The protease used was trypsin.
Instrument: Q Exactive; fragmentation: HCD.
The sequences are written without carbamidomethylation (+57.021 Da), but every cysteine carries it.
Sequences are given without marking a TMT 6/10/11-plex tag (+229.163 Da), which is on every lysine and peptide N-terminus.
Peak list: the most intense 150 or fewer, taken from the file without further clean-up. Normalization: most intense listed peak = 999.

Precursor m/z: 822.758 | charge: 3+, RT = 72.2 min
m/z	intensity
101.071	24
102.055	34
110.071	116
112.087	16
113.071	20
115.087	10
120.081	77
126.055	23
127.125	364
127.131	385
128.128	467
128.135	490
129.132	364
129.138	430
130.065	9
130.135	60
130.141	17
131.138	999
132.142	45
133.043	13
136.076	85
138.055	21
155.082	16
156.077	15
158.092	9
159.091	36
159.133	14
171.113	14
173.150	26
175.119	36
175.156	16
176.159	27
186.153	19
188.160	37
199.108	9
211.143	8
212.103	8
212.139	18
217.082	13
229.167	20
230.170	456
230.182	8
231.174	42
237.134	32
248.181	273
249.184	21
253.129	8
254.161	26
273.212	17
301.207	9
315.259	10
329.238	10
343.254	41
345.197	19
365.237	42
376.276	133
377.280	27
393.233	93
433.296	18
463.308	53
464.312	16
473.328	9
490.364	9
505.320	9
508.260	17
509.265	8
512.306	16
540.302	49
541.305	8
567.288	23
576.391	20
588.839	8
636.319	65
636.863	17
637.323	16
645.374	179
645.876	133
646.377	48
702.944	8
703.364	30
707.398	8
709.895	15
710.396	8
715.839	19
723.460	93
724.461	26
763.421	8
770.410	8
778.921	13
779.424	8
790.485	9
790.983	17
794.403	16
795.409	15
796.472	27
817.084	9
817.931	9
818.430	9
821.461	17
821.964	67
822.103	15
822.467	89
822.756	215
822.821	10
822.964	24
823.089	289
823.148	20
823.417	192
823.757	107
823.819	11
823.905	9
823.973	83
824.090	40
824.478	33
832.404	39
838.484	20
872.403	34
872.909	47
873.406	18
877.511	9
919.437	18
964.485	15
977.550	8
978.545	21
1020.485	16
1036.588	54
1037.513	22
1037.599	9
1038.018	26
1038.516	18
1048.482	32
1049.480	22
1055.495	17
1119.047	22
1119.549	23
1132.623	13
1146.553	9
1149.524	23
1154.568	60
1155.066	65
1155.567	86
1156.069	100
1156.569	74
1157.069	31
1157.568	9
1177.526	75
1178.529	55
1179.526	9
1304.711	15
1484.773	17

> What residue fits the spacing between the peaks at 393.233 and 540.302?
Observed 147.069, residue mass 147.068, matched to phenylalanine (F).

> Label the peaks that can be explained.
y1 (376.276), y2 (463.308), y3 (576.391), y4 (723.460), y5 (838.484), y7 (1036.588), y9++ (645.374), y10++ (709.895), y12++ (817.931), y15++ (1037.513), b1 (393.233), b2 (540.302), b3 (703.364), b4 (832.404), b5 (919.437), b6 (1048.482), b7 (1177.526), b9++ (715.839), b12++ (872.403), y9-NH3++ (636.863), a1 (365.237), a2 (512.306), a6 (1020.485), a7 (1149.524), parent-NH3+++ (817.084), parent+++ (822.756), internal PRPTD (567.288), immonium E (102.055), immonium R-NH3 (112.087), immonium F (120.081), immonium Y (136.076), intact tag (230.170), reporter (127.125), reporter (127.131), reporter (128.128), reporter (128.135), reporter (129.132), reporter (129.138), reporter (130.135), reporter (130.141), reporter (131.138), reporter isotope (132.142), intact tag isotope (231.174), y1 isotope (377.280), y2 isotope (464.312), b2 isotope (541.305), y9++ isotope (645.876), y9++ 2nd isotope (646.377), y10++ isotope (710.396), y4 isotope (724.461), y12++ isotope (818.430), parent+++ isotope (823.089), parent+++ 2nd isotope (823.417), parent+++ 3rd isotope (823.757), b12++ isotope (872.909), b12++ 2nd isotope (873.406), y7 isotope (1037.599), y15++ isotope (1038.018), y15++ 2nd isotope (1038.516), b6 isotope (1049.480), b7 isotope (1178.529), b7 2nd isotope (1179.526)

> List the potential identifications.
YFYESEEPRPTDFLSK
Conf.: 99%
Alternatives: nothing close

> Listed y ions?
y1, y2, y3, y4, y5, y7, y9, y10, y12 and y15.

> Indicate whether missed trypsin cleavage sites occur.
Zero.

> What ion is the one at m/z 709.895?
The ion y10++ accounts for m/z 709.895: the last 10 residues (EPRPTDFLSK), charge 2+.

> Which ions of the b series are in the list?
b1, b2, b3, b4, b5, b6, b7, b9 and b12.